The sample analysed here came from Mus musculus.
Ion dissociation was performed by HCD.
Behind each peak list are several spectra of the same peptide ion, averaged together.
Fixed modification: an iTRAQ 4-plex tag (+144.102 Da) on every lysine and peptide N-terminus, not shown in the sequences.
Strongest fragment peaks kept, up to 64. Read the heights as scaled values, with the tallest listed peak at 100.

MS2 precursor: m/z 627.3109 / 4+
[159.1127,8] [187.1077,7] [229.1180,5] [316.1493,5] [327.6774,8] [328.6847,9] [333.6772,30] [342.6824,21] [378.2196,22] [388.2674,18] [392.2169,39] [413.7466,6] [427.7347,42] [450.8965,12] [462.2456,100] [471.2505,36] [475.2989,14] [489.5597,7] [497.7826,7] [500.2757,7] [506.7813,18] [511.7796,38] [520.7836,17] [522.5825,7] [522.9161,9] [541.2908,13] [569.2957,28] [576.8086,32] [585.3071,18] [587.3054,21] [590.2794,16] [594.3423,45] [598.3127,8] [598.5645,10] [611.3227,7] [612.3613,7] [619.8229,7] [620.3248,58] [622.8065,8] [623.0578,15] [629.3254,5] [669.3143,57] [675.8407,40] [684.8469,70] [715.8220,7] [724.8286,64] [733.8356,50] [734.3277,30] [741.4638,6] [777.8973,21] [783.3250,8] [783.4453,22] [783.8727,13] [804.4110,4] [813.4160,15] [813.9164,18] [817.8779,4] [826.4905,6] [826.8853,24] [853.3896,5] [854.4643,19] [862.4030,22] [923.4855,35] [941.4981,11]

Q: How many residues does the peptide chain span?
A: Number of residues: 21.

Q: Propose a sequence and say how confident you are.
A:
- HAFSPVASVESAS[Phospho]GETLHSPK (0.95)

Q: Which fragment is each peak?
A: 462.2456 [b8-H2O++] | 684.8469 [y12-H3PO4++] | 724.8286 [y12-H2O++] | 620.3248 [y11-H3PO4++] | 669.3143 [y11++] | 733.8356 [y12++] | 594.3423 [y4-H2O] | 427.7347 [b7++] | 392.2169 [b6++] | 511.7796 [b9-H2O++] | 471.2505 [b8++] | 923.4855 [b8-H2O] | 576.8086 [y10-H3PO4++] | 333.6772 [b5-H2O++] | 734.3277 [y12++ M+1] | 569.2957 [b4-H2O] | 826.8853 [y14++] | 862.4030 [y15++] | 587.3054 [b4] | 777.8973 [y14-H3PO4++] | 342.6824 [b5++] | 854.4643 [b7] | 506.7813 [y8++] | 813.9164 [y15-H3PO4++ M+1] | 585.3071 [b10++] | 388.2674 [y2] | 520.7836 [b9++] | 590.2794 [y9++] | 813.4160 [y15-H3PO4++] | 623.0578 [p-NH3++++] | 475.2989 [y3] | 541.2908 [y9-H3PO4++] | 941.4981 [b8] | 522.9161 [y13+++ M+1] | 622.8065 [p-H2O++++] | 159.1127 [internal-SV-CO] | 522.5825 [y13+++] | 500.2757 [b3] | 612.3613 [y4] | 619.8229 [b11-H2O++] | 187.1077 [internal-SV] | 489.5597 [y12+++] | 413.7466 [y6++] | 826.4905 [y6] | 229.1180 [internal-VE] | 316.1493 [internal-SVE] | 817.8779 [y14-H2O++]

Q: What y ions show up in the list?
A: y2, y3, y4, y6, y8, y9, y11, y12, y13, y14 and y15.

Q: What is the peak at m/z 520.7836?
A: That's b9++ at m/z 520.7836, in other words the first 9 residues (HAFSPVASV), charge 2+.

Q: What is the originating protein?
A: Alpha-2-HS-glycoprotein (Ahsg, P29699), residues 302 to 322.